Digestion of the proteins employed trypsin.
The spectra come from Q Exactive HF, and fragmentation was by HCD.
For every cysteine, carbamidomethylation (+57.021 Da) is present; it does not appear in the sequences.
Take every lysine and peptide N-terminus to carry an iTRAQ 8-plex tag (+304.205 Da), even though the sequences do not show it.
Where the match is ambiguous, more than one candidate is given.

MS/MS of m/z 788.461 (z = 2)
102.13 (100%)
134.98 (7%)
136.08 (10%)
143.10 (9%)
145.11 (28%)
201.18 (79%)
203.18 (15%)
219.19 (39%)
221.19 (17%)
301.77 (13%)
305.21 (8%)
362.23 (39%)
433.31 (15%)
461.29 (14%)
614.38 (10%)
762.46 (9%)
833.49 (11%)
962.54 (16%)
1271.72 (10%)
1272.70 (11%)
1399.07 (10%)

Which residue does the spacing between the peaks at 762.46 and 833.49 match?
The peaks are 71.03 apart, matching alanine (A) with residue mass 71.04.

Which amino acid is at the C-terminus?
Lysine [K].

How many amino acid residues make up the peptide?
Residues: 9.

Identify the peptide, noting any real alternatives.
GVTSLAEYK
Probability: 0.99

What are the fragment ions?
mz,ion
136.08,imm(Y)
305.21,intact tag
362.23,b1
433.31,a2
461.29,b2
614.38,y2
762.46,b5
833.49,b6
962.54,b7

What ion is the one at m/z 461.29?
The ion observed at m/z 461.29 is b2. It represents the first 2 residues (GV), charge 1+.

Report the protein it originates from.
Heat shock protein 83 (Gp93, Q9VAY2), residues 517 to 525.

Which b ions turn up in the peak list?
b1, b2, b5, b6 and b7.